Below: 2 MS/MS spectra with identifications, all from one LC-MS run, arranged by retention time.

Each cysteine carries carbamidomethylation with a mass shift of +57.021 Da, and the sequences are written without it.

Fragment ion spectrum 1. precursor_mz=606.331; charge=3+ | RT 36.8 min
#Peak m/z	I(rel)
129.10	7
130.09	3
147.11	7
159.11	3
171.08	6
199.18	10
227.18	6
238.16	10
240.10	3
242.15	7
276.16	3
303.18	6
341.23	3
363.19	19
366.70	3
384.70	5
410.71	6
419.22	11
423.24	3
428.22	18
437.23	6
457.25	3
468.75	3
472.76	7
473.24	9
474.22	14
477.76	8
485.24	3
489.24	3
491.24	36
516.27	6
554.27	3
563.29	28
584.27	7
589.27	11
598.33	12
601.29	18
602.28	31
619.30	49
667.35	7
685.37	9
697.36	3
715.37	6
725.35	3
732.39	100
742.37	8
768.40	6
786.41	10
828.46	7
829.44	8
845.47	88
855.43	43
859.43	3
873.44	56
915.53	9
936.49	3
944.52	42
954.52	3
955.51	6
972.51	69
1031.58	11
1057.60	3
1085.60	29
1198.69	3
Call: IARQESTSVLLQQSEK (0.99)
Backbone bonds with an ion: 12 of 15 | Protein: Desmoglein-2 (DSG2, Q14126) | Protein positions: 546-561 | Order not fixed by the main ion series: I1-R3, Q4-E5
What each peak is: 129.10 y1-H2O; 130.09 y1-NH3; 147.11 y1; 199.18 int. LL-CO; 227.18 int. LL; 242.15 int. LQ; 276.16 y2; 341.23 b3; 363.19 y3; 366.70 y6++; 384.70 b7-H2O++; 423.24 y7++; 428.22 b8-H2O++; 437.23 b8++; 473.24 y4-H2O; 474.22 y4-NH3; 477.76 b9-H2O++; 485.24 int. ARQE; 491.24 y4; 598.33 b5; 601.29 y5-H2O; 602.28 y5-NH3; 619.30 y5; 667.35 b6-H2O; 685.37 b6; 715.37 y6-NH3; 732.39 y6; 768.40 b7-H2O; 786.41 b7; 828.46 y7-NH3; 845.47 y7; 855.43 b8-H2O; 873.44 b8; 972.51 b9; 1031.58 y9; 1057.60 a10; 1085.60 b10; 1198.69 b11

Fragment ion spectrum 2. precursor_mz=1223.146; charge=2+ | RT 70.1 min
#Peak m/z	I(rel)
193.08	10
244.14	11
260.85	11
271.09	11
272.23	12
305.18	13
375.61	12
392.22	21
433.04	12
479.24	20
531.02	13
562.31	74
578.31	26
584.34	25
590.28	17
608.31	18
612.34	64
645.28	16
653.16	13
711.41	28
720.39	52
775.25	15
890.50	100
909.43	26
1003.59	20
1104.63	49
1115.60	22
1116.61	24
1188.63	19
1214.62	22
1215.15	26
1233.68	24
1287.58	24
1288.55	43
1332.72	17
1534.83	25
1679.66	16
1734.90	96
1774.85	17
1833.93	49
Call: PSGSLGIVSNNSVETIGLLQSTSGK (0.90)
Backbone bonds with an ion: 10 of 24 | Protein: Zinc finger protein 281 (ZNF281, Q9Y2X9) | Protein positions: 499-523 | Order not fixed by the main ion series: P1-I7, S9-S12, G17-L18, L19-Q20, T22-K25
What each peak is: 392.22 y4; 479.24 y5; 584.34 a7; 590.28 y6-NH3; 612.34 b7; 711.41 b8; 720.39 y7; 890.50 y9; 1003.59 y10; 1104.63 y11; 1214.62 p-NH3++; 1233.68 y12; 1332.72 y13; 1734.90 y17; 1833.93 y18

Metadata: In terms of species, the sample is from Homo sapiens. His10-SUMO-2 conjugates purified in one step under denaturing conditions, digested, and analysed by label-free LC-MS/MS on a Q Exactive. Sample details: strain: U2OS; extract: His10-SUMO-2 conjugate purification (denaturing). Proteolysis was carried out with trypsin. Peptide fragmentation: HCD.